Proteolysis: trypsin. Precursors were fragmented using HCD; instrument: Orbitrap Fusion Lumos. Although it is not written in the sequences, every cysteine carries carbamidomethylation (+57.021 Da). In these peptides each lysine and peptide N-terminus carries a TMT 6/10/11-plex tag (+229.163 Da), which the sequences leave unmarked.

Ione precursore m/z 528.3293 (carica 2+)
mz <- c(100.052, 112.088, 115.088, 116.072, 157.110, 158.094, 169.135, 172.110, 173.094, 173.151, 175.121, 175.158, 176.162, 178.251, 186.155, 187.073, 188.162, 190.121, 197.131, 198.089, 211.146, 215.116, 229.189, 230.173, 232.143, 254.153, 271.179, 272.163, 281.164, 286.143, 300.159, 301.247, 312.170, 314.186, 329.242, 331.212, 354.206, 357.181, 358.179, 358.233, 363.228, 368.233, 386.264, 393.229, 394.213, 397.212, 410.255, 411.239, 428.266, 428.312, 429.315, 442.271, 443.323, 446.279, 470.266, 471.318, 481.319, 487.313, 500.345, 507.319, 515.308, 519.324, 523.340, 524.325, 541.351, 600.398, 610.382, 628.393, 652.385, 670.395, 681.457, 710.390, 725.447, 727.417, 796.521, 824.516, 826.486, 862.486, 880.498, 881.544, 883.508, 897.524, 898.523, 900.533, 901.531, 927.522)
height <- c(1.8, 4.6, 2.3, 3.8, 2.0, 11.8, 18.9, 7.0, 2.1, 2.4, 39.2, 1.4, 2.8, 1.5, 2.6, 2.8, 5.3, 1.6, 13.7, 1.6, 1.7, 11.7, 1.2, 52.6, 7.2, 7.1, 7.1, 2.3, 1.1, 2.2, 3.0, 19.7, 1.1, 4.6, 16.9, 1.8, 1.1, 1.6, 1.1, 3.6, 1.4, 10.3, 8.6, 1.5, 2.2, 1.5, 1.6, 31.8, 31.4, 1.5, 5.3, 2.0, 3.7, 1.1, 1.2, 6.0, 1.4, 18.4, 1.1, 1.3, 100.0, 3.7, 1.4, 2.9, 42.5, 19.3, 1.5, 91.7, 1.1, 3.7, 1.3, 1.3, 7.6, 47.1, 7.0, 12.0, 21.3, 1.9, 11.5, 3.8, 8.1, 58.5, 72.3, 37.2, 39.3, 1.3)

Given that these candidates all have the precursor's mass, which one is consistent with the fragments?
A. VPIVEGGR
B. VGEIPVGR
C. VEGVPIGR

B, sequence VGEIPVGR.

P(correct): 0.99
Peak labels: y1 +R 175.121 | y2 +G 232.143 | y3 +V 331.212 | y4 +P 428.266 | y5 +I 541.351 | y5²⁺ 271.179 | y6 +E 670.395 | y7 +G 727.417 | b1 +V 329.242 | b2 +G 386.264 | b3 +E 515.308 | b4 +I 628.393 | b5 +P 725.447 | b6 +V 824.516 | b7 +G 881.544 | y1-H2O 157.110 | y1-NH3 158.094 | y2-NH3 215.116 | y3-NH3 314.186 | y4-H2O 410.255 | y4-NH3 411.239 | y5-NH3 524.325 | y6-H2O 652.385 | y7-NH3 710.390 | b4-H2O 610.382 | a1 301.247 | a3 487.313 | a4 600.398 | a6 796.521 | precursor-H2O²⁺ 519.324 | int. PV-CO 169.135 | int. GE 187.073 | int. PV 197.131 | int. IP 211.146 | int. PVG 254.153 | int. GEI 300.159 | int. GEIP 397.212 | imm R-NH3 112.088 | whole tag 230.173